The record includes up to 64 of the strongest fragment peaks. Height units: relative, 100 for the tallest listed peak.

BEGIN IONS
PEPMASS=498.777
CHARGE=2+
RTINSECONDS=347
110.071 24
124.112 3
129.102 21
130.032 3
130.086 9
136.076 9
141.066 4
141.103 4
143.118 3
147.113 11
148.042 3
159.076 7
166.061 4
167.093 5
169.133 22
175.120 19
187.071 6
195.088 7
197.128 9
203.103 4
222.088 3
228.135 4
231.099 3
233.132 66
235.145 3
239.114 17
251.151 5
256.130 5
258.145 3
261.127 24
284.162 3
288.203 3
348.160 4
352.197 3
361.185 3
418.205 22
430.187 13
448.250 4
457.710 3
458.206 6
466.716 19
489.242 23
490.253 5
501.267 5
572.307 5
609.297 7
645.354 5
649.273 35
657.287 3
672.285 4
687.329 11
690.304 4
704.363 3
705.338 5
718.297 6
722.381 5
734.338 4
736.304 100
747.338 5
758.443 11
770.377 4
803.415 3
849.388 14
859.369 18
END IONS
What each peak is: y1 147.113, y5 645.354, y6 758.443, y7²⁺ 448.250, b2 239.114, b3 352.197, b5 609.297, b6 722.381, y1-H2O 129.102, y1-NH3 130.086, y2-NH3 258.145, b6-H2O 704.363, Imm-H 110.071
Interpretation: THIEQIQK [high, 99%]
Chemical formula: C43H73N13O14; From protein: Protein SCAF11 (SCAF11, Q99590); Residues: 700-707; Protein's organism: Homo sapiens; Measured neutral mass: 995.539 Da; Order taken from the database: E4-Q5

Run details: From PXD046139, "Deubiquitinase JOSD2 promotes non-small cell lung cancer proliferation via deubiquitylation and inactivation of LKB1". Organism: Homo sapiens. Recorded for this sample: material: cell lysate affinity pull-down. Protein cleavage by trypsin. Acquisition: HCD on Q Exactive Plus.